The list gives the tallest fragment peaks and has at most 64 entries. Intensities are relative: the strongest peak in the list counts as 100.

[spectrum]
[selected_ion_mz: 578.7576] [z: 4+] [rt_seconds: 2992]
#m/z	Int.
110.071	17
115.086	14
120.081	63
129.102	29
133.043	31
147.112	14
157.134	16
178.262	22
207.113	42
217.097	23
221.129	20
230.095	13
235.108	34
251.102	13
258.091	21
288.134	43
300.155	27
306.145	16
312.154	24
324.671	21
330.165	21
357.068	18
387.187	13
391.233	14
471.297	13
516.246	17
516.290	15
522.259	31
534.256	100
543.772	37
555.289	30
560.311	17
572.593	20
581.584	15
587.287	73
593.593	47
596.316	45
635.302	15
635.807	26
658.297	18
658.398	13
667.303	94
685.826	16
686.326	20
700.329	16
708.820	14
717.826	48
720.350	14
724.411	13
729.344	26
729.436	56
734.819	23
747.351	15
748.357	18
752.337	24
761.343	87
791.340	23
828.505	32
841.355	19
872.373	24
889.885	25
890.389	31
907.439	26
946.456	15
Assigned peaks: y1 +K (147.112); y5 (596.316); y6 +K (724.411); y10^2 (543.772); y11^2 +S (587.287); y12^2 +C[Carbamidomethyl] (667.303); y13^2 +T (717.826); y14^2 +S (761.343); y15^2 +C[Carbamidomethyl] (841.355); y16^2 +P (889.885); y16^3 (593.593); b2 +FS (235.108); b3 +A (306.145); b5 +LD (534.256); b7 +PC[Carbamidomethyl] (791.340); y1-H2O (129.102); y11-CH4SO^2 (555.289); y12-CH4SO^2 (635.302); y12-H2O^2 (658.297); y13-CH4SO^2 (685.826); y13-H2O^2 (708.820); y14-CH4SO^2 (729.344); y14-H2O^2 (752.337); b2-H2O (217.097); b3-H2O (288.134); b5-H2O (516.246); a2 (207.113); internal PC[Carbamidomethyl]-CO (230.095); internal PC[Carbamidomethyl] (258.091); internal ALD (300.155); internal SALD (387.187); immonium H (110.071); immonium F (120.081); immonium C(cam) (133.043); y13-CH4SO^2 iso1 (686.326); y16^2 iso1 (890.389)
Ranking:
* FSALDPC[Carbamidomethyl]STC[Carbamidomethyl]SGTGM[Oxidation]KPNTHK (very strong)
Modifications: carbamidomethylation on C7, carbamidomethylation on C10 and oxidation on M15 | Precursor mass error: -0.8 ppm | Backbone bonds with an ion: 12 of 20 | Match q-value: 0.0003 | From protein: DnaJ homolog 1, mitochondrial (MDJ1, P35191) | Position in protein: 224-244 | Precursor neutral mass: 2311.001 Da

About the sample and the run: The sample was sourced from Saccharomyces cerevisiae. Sample details: material: recombinant full-length Sgo1 with condensin holo-complex; treatment: BS3 crosslinking; extract: gel band, GluC then trypsin digest. Proteolytic enzyme: trypsin. Instrument: Orbitrap Fusion Lumos.